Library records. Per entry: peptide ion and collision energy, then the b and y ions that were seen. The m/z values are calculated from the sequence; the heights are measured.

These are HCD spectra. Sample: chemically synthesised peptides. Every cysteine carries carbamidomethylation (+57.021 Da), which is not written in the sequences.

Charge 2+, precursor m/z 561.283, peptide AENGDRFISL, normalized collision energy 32
• 132.10	30 = y1
• 201.09	35 = b2
• 219.13	65 = y2
• 315.13	2 = b3
• 332.22	1 = y3
• 635.39	8 = y5
• 643.28	13 = b6
• 750.41	5 = y6
• 790.35	38 = b7
• 807.44	34 = y7
• 903.43	42 = b8
• 921.48	100 = y8
• 990.46	14 = b9
• 1050.52	3 = y9

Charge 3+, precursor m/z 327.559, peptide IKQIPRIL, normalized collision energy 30
• 132.10	3 = y1
• 242.19	12 = b2
• 245.19	2 = y2
• 249.67	5 = y4^2
• 368.75	4 = b6^2
• 370.24	19 = b3
• 401.29	12 = y3
• 498.34	100 = y4
• 611.42	5 = y5
• 739.48	4 = y6

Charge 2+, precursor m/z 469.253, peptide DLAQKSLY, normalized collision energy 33
• 182.08	95 = y1
• 229.12	100 = b2
• 295.17	9 = y2
• 300.16	19 = b3
• 319.68	1 = y5^2
• 355.20	3 = y6^2
• 382.20	2 = y3
• 428.21	9 = b4
• 510.29	86 = y4
• 556.31	6 = b5
• 638.35	20 = y5
• 643.34	29 = b6
• 709.39	56 = y6
• 756.43	7 = b7

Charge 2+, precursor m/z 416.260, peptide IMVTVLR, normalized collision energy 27
• 175.12	5 = y1
• 245.13	23 = b2
• 288.20	3 = y2
• 344.20	1 = b3
• 387.27	5 = y3
• 488.32	33 = y4
• 587.39	100 = y5
• 718.43	38 = y6

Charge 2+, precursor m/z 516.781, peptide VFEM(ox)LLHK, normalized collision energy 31
• 147.11	21 = y1
• 247.14	51 = b2
• 284.17	50 = y2
• 329.19	2 = y5^2
• 376.19	8 = b3
• 393.71	12 = y6^2
• 397.26	17 = y3
• 467.25	97 = y7^2
• 510.34	16 = y4
• 523.22	5 = b4
• 636.31	5 = b5
• 657.38	32 = y5
• 749.39	3 = b6
• 786.42	100 = y6
• 886.45	4 = b7
• 933.49	46 = y7